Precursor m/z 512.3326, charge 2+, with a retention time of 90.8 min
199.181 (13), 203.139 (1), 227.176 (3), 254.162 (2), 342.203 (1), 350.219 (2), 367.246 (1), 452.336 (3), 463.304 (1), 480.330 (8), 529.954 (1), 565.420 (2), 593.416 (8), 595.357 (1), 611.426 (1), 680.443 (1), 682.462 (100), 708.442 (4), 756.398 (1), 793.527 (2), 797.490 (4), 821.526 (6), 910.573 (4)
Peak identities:
203.139 → y2 +IA
682.462 → y6
797.490 → y7 +D
910.573 → y8 +L
227.176 → b2 +IL
342.203 → b3 +D
595.357 → b5 +PR
708.442 → b6 +L
821.526 → b7 +L
199.181 → a2
680.443 → a6
793.527 → a7
254.162 → int PR
367.246 → int PRL
480.330 → int PRLL
593.416 → int PRLLI
Best match: ILDPRLLIA [likely] / ILDPRLLLA [long shot]

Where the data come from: Source organism: Homo sapiens. Recorded for this sample: run type: fraction series; strain: SK-N-MC expressing HLA-A*02:01; material: cells; health: Ewing sarcoma; treatment: untreated; extract: HLA class I peptides (bb7.2 immunoprecipitation); fraction: 1. There was no protease digestion in this experiment. Mass spectrometer: Orbitrap Fusion.